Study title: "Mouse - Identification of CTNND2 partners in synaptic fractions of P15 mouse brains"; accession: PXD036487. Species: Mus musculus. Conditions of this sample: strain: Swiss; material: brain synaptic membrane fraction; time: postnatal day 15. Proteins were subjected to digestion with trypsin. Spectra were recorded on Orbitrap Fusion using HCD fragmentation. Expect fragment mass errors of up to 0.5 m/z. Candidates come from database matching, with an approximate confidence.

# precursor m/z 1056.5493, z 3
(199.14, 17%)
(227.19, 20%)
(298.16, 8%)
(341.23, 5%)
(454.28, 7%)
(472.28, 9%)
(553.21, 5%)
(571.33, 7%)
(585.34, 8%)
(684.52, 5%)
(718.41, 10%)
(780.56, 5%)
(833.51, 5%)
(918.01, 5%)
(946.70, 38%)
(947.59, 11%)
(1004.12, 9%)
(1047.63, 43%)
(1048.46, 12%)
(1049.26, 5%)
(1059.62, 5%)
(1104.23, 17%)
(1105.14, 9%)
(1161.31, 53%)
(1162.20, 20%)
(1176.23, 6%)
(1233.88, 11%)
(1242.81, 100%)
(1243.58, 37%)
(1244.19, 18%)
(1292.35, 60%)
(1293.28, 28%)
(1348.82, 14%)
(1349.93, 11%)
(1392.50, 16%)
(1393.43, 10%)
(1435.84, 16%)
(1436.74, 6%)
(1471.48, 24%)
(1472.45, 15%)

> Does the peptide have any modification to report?
No reportable modification.

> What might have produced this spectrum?
ILASSLVYNISDGQFASRADLIDAAGSSLGR
Confidence: 0.99
Alternative assignments: none close

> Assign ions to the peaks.
y8+ 718.41 | y9+ 833.51 | y11+ 1059.62 | y16++ 780.56 | y18++ 918.01 | y19++ 946.70 | y20++ 1004.12 | y21++ 1047.63 | y22++ 1104.23 | y23++ 1161.31 | y24++ 1242.81 | y25++ 1292.35 | y26++ 1348.82 | y27++ 1392.50 | y28++ 1435.84 | y29++ 1471.48 | b2+ 227.19 | b3+ 298.16 | b5+ 472.28 | b6+ 585.34 | b7+ 684.52 | b5-H2O+ 454.28 | a2+ 199.14